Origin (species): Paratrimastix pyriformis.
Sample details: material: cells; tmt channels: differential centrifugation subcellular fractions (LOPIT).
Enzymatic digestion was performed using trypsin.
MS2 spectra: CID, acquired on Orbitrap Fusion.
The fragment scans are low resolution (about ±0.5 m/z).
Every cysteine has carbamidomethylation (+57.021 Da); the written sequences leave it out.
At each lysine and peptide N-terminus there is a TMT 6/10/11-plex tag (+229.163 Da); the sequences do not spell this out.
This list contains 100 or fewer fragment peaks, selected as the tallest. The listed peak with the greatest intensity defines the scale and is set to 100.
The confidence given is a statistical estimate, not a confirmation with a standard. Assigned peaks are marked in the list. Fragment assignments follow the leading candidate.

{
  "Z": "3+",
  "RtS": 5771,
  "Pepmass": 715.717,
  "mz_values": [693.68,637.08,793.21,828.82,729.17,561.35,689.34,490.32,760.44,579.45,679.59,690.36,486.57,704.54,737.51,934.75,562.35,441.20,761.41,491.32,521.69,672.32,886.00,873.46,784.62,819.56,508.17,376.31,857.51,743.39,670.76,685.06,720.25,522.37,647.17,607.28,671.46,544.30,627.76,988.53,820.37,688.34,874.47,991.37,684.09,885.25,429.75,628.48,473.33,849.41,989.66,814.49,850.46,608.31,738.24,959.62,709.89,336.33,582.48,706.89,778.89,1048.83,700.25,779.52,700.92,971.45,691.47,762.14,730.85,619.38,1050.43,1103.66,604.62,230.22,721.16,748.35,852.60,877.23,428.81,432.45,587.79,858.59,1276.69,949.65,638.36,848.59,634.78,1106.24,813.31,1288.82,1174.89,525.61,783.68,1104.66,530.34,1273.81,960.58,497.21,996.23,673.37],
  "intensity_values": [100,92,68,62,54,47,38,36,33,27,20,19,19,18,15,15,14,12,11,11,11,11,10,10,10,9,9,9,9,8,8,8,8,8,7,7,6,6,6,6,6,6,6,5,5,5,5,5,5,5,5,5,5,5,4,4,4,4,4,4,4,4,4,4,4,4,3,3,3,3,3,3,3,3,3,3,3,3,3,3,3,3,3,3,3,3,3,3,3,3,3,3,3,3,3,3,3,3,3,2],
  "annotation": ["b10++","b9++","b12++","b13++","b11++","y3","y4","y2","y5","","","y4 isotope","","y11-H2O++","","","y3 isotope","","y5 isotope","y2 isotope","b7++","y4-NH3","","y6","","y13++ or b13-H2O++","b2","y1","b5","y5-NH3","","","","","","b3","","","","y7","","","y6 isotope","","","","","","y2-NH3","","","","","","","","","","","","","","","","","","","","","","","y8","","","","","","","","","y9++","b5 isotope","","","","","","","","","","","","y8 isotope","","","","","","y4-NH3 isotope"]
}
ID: YDVLHNADDLAQANK
Conf.: very strong
Elemental formula: C88[13C]8H151N23[15N]2O30
Theoretical neutral mass: 2144.1268 Da
Share of listed intensity explained: 65%
Bond coverage: 12 of 14
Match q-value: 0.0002
Neutral mass: 2144.129 Da
Residues whose order the peaks leave open: Y1-D2, L4-H5